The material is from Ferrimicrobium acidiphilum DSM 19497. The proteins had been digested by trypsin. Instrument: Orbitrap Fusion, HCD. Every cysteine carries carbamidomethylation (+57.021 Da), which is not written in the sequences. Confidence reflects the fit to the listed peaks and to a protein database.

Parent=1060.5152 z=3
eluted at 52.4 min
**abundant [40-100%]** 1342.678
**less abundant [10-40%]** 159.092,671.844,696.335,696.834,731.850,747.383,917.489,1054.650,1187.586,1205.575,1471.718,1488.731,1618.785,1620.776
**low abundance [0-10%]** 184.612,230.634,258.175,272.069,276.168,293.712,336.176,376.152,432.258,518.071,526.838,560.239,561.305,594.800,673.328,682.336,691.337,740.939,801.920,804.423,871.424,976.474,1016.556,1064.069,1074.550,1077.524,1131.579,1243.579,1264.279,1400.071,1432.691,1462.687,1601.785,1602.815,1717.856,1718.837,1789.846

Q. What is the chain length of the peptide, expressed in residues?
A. Residues: 28.

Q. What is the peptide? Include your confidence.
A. M[+15.9949]VETTILDGTQWAVFEPNDVGLWEGVTR
Match confidence: 99%
Next best: none

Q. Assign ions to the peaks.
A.
- 159.09: imm(W)
- 276.17: y2
- 376.15: b3
- 432.26: y4
- 560.24: b5-H2O
- 561.31: y5
- 671.84: y12++
- 673.33: b6-H2O
- 691.34: b6
- 747.38: y6
- 804.42: b7
- 917.49: y8
- 976.47: b9
- 1016.56: y9
- 1077.52: b10
- 1131.58: y10
- 1205.58: b11
- 1342.68: y12
- 1462.69: b13
- 1471.72: y13
- 1601.79: y14-NH3
- 1618.79: y14
- 1717.86: y15

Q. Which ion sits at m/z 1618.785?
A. That's y14 at m/z 1618.785, in other words the last 14 residues (FEPNDVGLWEGVTR), charge 1+.